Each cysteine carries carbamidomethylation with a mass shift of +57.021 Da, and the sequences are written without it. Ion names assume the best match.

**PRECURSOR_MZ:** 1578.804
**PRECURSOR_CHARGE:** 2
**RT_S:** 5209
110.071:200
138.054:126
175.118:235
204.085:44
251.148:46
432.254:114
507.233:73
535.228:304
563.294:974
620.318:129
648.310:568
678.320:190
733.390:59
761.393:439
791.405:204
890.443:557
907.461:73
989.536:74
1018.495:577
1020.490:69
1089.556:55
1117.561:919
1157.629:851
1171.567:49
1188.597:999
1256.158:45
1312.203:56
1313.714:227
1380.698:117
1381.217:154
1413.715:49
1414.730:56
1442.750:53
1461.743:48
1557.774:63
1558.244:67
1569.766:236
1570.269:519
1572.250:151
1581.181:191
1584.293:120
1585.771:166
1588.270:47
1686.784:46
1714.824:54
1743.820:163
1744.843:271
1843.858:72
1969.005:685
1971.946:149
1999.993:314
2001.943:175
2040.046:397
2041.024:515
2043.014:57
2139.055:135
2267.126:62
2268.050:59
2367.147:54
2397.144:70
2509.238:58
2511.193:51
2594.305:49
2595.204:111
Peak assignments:
175.118: y(1) +R
432.254: y(4) +SGL
563.294: y(5) +M
678.320: y(6) +D
791.405: y(7) +I
989.536: y(9) +VV
1157.629: y(11) +PA
1313.714: y(13) +GV
1442.750: y(14) +E
1969.005: y(19)
2040.046: y(20) +A
1461.743: y(27) 2+
535.228: b(4)
648.310: b(5) +L
761.393: b(6) +L
890.443: b(7) +E
1018.495: b(8) +Q
1117.561: b(9) +V
1188.597: b(10) +A
1714.824: b(15)
1843.858: b(16) +E
2267.126: b(21)
2594.305: b(24) +VID
1171.567: b(10)-NH3
507.233: a(4)
620.318: a(5)
1570.269: p-NH3 2+
251.148: int HL
110.071: immonium H
Candidate peptides:
- AYYHLLEQVAPKGDEEGVPAVVIDMSGLR: near certain
Molecular formula: C141H222N36O44S
Monoisotopic mass: 3155.5961 Da
Matched intensity: 70%
Bond coverage: 18 of 28
Taxon: Homo sapiens
Observed mass: 3155.593 Da

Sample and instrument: In terms of species, the sample is from Homo sapiens. Experimental condition: extract: whole proteome; method: triplex SILAC (light/medium/heavy), basic reversed-phase fractionation, Q Exactive; silac mix: light lenalidomide 1 uM, medium lenalidomide 10 uM, heavy DMSO; fraction: 18. Protease used: trypsin. Ion dissociation was performed by HCD.